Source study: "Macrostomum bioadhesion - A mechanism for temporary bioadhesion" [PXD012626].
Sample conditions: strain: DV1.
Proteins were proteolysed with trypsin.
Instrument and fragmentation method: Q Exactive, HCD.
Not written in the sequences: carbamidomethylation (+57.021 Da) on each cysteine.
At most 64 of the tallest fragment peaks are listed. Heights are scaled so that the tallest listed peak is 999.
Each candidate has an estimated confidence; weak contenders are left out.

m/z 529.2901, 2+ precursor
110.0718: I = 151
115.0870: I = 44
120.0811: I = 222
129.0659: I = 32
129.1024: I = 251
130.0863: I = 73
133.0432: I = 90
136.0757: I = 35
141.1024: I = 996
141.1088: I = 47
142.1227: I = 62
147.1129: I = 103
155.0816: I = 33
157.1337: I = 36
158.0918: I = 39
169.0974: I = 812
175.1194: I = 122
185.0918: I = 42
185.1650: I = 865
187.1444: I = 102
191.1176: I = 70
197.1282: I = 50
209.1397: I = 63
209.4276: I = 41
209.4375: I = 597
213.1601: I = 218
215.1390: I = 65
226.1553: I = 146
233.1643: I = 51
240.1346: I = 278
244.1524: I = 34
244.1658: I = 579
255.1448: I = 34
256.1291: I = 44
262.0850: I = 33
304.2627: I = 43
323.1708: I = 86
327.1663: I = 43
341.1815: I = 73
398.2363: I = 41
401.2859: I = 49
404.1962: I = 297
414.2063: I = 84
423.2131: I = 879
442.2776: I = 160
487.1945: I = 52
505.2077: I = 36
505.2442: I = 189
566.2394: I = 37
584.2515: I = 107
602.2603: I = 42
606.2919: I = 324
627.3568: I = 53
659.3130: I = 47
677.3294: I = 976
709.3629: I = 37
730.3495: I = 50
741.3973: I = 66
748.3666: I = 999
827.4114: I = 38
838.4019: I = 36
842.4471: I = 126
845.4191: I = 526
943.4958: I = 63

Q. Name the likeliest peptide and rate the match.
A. VLPAATTCPK, probability 99%

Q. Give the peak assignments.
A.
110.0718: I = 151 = ?
115.0870: I = 44 = ?
120.0811: I = 222 = ?
129.0659: I = 32 = ?
129.1024: I = 251 = y1-H2O
130.0863: I = 73 = y1-NH3
133.0432: I = 90 = imm C(cam)
136.0757: I = 35 = ?
141.1024: I = 996 = int PA-CO
141.1088: I = 47 = ?
142.1227: I = 62 = ?
147.1129: I = 103 = y1
155.0816: I = 33 = ?
157.1337: I = 36 = ?
158.0918: I = 39 = ?
169.0974: I = 812 = int PA
175.1194: I = 122 = ?
185.0918: I = 42 = ?
185.1650: I = 865 = a2
187.1444: I = 102 = ?
191.1176: I = 70 = ?
197.1282: I = 50 = ?
209.1397: I = 63 = ?
209.4276: I = 41 = ?
209.4375: I = 597 = ?
213.1601: I = 218 = b2
215.1390: I = 65 = ?
226.1553: I = 146 = y2-H2O
233.1643: I = 51 = ?
240.1346: I = 278 = int PAA
244.1524: I = 34 = ?
244.1658: I = 579 = y2
255.1448: I = 34 = ?
256.1291: I = 44 = ?
262.0850: I = 33 = int TC
304.2627: I = 43 = ?
323.1708: I = 86 = ?
327.1663: I = 43 = ?
341.1815: I = 73 = int PAAT
398.2363: I = 41 = ?
401.2859: I = 49 = ?
404.1962: I = 297 = y3
414.2063: I = 84 = y8-H2O++
423.2131: I = 879 = y8++
442.2776: I = 160 = ?
487.1945: I = 52 = ?
505.2077: I = 36 = ?
505.2442: I = 189 = y4
566.2394: I = 37 = ?
584.2515: I = 107 = ?
602.2603: I = 42 = int PAATTC
606.2919: I = 324 = y5
627.3568: I = 53 = ?
659.3130: I = 47 = y6-H2O
677.3294: I = 976 = y6
709.3629: I = 37 = ?
730.3495: I = 50 = y7-H2O
741.3973: I = 66 = ?
748.3666: I = 999 = y7
827.4114: I = 38 = y8-H2O
838.4019: I = 36 = ?
842.4471: I = 126 = ?
845.4191: I = 526 = y8
943.4958: I = 63 = ?

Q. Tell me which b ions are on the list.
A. b2.

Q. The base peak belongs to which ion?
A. Peak m/z 748.3666 -> y7: the last 7 residues (AATTCPK), charge 1+.

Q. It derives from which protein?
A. Fumarylacetoacetase (BOX15_Mlig033367g2, A0A267GRP9), residues 416 to 425.

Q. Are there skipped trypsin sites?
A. Missed sites: 0.